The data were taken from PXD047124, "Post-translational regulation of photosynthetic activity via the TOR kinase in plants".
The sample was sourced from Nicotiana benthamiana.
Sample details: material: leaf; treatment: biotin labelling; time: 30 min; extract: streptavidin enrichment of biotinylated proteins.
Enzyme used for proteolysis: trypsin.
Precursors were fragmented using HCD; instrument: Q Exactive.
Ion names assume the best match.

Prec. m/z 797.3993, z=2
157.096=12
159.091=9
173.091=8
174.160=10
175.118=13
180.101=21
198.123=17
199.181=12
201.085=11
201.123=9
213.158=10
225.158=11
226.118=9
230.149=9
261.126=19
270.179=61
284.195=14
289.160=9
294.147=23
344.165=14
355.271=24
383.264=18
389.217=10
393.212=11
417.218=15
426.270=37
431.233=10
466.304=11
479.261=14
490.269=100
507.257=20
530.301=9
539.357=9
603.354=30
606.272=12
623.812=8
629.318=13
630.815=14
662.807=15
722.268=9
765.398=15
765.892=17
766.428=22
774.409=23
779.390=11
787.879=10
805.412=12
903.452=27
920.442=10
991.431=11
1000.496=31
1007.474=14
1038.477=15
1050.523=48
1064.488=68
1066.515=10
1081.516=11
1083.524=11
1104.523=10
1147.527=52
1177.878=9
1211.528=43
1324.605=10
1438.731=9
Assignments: 294.147: y2 +M[Oxidation]K, 393.212: y3 +V, 490.269: y4 +P, 603.354: y5 +L, 805.412: y7 +SD, 920.442: y8 +D, 1007.474: y9 +S, 1064.488: y10 +G, 1211.528: y11 +M[Oxidation], 606.272: y11++, 1324.605: y12 +I, 662.807: y12++, 157.096: b2 +VG, 270.179: b3 +I, 383.264: b4 +I, 530.301: b5 +M[Oxidation], 991.431: b10, 1104.523: b11 +L, 230.149: y2-CH4SO, 426.270: y4-CH4SO, 539.357: y5-CH4SO, 1000.496: y10-CH4SO, 1147.527: y11-CH4SO, 466.304: b5-CH4SO, 355.271: a4, 765.398: p-CH4SO++, 284.195: int. GII, 344.165: int. PVM[Oxidation], 431.233: int. GIIM[Oxidation]
Candidates: {"VGIIM[Oxidation]GSDSDLPVM[Oxidation]K": "high"}
Modified residues: oxidation on M5 and oxidation on M14
Monoisotopic mass: 1592.7790 Da
Bonds covered: 11 of 14
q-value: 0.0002
Order not shown by the fragments: V1-G2, S9-D10, M14-K15